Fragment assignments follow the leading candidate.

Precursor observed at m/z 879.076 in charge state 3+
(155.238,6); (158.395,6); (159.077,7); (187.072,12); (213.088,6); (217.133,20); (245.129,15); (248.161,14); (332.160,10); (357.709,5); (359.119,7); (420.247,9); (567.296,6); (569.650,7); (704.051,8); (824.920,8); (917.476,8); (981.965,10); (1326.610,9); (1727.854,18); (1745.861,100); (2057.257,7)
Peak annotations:
248.161 y2+
420.247 y4+
824.920 y16++
1745.861 y17+
187.072 b2+
359.119 b4+
1727.854 y17-H2O+
159.077 a2+
217.133 internal PF-CO
245.129 internal PF
332.160 internal PFS
Peptide call: GEGDAPFSEPGTTSTQRPSSPETATK
Match probability: 0.60
Also possible: something unlisted (0.40)
Observed mass: 2634.206 Da

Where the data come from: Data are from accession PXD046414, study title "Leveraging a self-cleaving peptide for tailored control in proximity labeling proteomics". The sample analysed here came from Homo sapiens. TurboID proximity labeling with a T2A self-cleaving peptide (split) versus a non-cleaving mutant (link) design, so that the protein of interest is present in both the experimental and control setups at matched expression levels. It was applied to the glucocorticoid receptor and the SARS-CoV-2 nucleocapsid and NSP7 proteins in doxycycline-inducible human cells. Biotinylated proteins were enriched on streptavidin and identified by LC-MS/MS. Conditions of this sample: material: cells; extract: streptavidin pull-down of biotinylated proteins. Proteolytic enzyme: trypsin. Tandem mass spectra were obtained on Q Exactive HF. The software merged each recognised isotope cluster into one peak at charge 1.